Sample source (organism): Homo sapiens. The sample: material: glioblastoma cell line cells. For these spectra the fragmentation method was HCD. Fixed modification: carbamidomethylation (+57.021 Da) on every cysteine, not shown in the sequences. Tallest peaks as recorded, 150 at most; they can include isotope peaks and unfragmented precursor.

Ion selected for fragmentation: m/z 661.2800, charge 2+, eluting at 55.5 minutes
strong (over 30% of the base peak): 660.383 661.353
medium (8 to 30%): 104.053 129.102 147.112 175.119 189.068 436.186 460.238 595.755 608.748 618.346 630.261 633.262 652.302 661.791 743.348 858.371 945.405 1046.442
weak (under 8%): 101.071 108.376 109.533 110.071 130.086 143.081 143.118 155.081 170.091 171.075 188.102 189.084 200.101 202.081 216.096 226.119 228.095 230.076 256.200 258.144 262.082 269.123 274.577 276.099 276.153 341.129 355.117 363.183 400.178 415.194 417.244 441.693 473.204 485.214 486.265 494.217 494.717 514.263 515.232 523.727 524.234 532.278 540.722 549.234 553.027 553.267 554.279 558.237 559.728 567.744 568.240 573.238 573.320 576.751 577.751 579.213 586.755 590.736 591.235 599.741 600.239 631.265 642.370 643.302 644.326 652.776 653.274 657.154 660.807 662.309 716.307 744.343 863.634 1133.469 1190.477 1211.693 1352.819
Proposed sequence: MGSTSDLGHCEK
Assignment confidence: 99%
Modified residues: only the fixed ones | Precursor error: +1.2 ppm | Share of listed intensity explained: 32% | Cleavages seen: 11 of 11 | Protein match: Bifunctional phosphoribosylaminoimidazole carboxylase/phosphoribosylaminoimidazole succinocarboxamide synthetase (PAICS, P22234) | Protein positions: 272-283 | Protein's organism: Homo sapiens | Observed mass: 1320.545 Da
Fragment matches: imm. M (104.053), imm. H (110.071), y1-H2O (129.102), y1-NH3 (130.086), y1 (147.112), ST-H2O internal (171.075), b2 (189.068), ST internal (189.084), y2-H2O (258.144), b3 (276.099), y2 (276.153), GHC internal (355.117), y3 (436.186), y8++ (473.204), y9++ (523.727), y10-H2O++ (558.237), y4 (573.238), b6 (579.213), y11-H2O++ (586.755), y11++ (595.755), y5 (630.261), y5 M+1 (631.265), y6 (743.348), y7 (858.371), y8 (945.405), y9 (1046.442), y10 (1133.469)